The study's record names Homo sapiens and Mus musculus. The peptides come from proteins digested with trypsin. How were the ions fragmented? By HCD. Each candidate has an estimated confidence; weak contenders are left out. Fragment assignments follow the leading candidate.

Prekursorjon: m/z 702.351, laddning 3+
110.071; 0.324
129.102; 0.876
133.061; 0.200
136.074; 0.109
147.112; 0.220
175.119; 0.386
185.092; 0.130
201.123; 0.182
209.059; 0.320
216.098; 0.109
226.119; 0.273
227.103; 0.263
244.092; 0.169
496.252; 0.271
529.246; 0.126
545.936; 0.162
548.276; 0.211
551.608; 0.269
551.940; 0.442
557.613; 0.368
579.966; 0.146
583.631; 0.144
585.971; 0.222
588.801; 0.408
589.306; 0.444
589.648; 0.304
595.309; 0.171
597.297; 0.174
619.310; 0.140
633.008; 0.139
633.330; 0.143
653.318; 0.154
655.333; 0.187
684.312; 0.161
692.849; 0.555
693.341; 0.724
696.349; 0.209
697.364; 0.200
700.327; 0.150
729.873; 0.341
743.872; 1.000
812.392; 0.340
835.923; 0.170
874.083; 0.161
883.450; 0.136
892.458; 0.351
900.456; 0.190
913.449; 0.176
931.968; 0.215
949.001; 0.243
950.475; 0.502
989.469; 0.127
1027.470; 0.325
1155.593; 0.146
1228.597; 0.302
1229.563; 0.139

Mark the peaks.
mz,ion
209.059,y2 +SC
619.310,y6
950.475,y9 +PPH
597.297,b5
812.392,b7 +SQ
913.449,b8 +T
1027.470,b9 +N
1155.593,b10 +K
743.872,b13++ +PPH
835.923,b15++ +PS
892.458,b16++ +L
949.001,b17++ +L
883.450,b16-H2O++
201.123,a2
696.349,parent-H2O+++
110.071,Imm-H

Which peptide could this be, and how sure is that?
VERPDSQTNKPPHPSLLSC 99%

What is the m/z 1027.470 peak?
Ion b9 is the peak at m/z 1027.470: the first 9 residues (VERPDSQTN), charge 1+.

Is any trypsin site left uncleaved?
Zero.